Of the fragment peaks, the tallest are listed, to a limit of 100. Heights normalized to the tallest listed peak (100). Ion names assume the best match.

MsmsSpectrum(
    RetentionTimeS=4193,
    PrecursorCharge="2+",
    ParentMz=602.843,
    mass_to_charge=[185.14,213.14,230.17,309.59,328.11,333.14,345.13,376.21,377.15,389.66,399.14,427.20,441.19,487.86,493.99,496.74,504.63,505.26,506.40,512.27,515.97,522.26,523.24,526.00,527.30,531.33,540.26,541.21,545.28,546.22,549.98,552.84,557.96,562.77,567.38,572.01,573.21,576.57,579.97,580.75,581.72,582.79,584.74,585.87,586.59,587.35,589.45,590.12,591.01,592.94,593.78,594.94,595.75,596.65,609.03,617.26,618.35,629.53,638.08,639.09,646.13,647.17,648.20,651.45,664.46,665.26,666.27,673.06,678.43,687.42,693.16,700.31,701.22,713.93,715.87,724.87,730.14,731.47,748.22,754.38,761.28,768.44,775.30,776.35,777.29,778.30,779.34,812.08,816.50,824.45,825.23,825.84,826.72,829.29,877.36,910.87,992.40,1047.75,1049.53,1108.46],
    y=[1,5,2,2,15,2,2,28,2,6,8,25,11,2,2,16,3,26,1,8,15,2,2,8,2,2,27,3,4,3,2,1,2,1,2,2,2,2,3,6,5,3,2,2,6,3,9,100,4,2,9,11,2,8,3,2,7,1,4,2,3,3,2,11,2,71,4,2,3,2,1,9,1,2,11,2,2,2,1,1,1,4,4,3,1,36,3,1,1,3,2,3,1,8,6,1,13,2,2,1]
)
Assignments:
y3	665.26
y4	778.30
y1	376.21
b5	540.26
y2	505.26
b4	427.20
y6^2	496.74
b3	328.11
y6	992.40
prec-H2O^2	593.78
b6	700.31
a5	512.27
a4	399.14
b7	829.29
y5	877.36
y4^2	389.66
b2	213.14
y3 13C	666.27
b5 13C	541.21
y4 13C	779.34
y1 13C	377.15
b6 13C	701.22
y2 13C	506.40
Proposed peptide: LVDVIC(cam)EK(tmt), probability 99%
PTMs: carbamidomethylation on C6 and a TMT 6/10/11-plex tag on K8; Formula: C50[13C]4H94N11[15N]O16S; Intensity explained: 49%; Bond coverage: 6 of 7; Precursor neutral mass: 1203.671 Da

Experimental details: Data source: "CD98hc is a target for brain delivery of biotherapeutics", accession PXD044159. Sampled organism(s): Homo sapiens. Proteins were cut into peptides with trypsin. Run on Orbitrap Fusion, fragmented with CID. MS2 resolution: low (0.5 m/z tolerance).